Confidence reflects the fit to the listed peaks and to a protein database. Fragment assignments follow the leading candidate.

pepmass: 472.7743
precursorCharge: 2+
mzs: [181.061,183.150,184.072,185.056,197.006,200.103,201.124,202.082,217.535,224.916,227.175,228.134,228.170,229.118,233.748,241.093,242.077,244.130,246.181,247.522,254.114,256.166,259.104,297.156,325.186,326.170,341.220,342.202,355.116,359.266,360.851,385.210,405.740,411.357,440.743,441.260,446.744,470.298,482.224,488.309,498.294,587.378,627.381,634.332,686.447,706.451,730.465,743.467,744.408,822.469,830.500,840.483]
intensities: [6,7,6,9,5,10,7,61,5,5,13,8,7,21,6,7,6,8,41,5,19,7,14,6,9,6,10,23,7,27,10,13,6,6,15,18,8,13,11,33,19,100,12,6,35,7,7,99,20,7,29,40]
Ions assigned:
mz,ion
246.181,y2 +VK
359.266,y3 +L
488.309,y4 +E
587.378,y5 +V
686.447,y6 +V
743.467,y7 +G
830.500,y8 +S
202.082,b2 +NS
259.104,b3 +G
228.170,y2-H2O
470.298,y4-H2O
184.072,b2-H2O
185.056,b2-NH3
241.093,b3-H2O
242.077,b3-NH3
201.124,internal VE-CO
229.118,internal VE
244.130,internal SGV
256.166,internal GVV
342.202,internal VEL
385.210,internal GVVE
Top hit: NSGVVELVK (99%)
Modified residues: none
Formula: C41H73N11O14
Monoisotopic mass: 943.5338 Da
Bonds covered: 7 of 8
Source protein: Ribosome biogenesis protein NSA1 (NSA1, P53136)
Position in protein: 63-71
Protein's organism: Saccharomyces cerevisiae

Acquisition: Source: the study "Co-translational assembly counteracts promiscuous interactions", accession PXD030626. Taxon: Saccharomyces cerevisiae. Conditions of this sample: material: affinity pull-down eluate. For digestion, trypsin was used. What were the spectra measured on? Orbitrap Fusion Lumos. These are deconvoluted peaks, so an ion of higher charge, the precursor included, can appear at its 1+ m/z.